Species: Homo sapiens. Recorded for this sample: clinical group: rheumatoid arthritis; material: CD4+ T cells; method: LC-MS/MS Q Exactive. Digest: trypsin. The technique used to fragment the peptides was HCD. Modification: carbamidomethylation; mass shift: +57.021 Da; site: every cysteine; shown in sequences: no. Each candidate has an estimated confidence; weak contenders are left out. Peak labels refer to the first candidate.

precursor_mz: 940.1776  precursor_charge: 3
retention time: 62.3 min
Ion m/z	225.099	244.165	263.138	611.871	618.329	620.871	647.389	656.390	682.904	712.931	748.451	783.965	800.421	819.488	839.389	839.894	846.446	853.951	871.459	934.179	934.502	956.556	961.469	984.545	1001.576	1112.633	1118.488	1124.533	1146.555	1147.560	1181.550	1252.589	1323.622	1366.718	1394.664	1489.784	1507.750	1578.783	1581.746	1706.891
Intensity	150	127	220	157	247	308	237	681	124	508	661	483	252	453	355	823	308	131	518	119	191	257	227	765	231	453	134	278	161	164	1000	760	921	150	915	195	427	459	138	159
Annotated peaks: 611.871 (b12-H2O^2); 618.329 (y5); 620.871 (b12^2); 647.389 (b13-H2O^2); 656.390 (b13^2); 712.931 (b14^2); 748.451 (b15^2); 783.965 (b16^2); 800.421 (b8); 819.488 (b17^2); 846.446 (y7); 853.951 (y16^2); 871.459 (b9); 934.179 (precursor-H2O^3); 934.502 (precursor-NH3^3); 956.556 (a10); 961.469 (y8); 984.545 (b10); 1112.633 (b11); 1124.533 (y9); 1181.550 (y10); 1252.589 (y11); 1323.622 (y12); 1394.664 (y13); 1507.750 (y14); 1578.783 (y15); 1706.891 (y16)
Peptide call: ERSGVSLAALKKALAAAGYDVEKNNSR [secure, 99%]
Mods: none
Molecular formula: C120H204N38O40
Error: +0.4 ppm
Observed mass: 2817.511 Da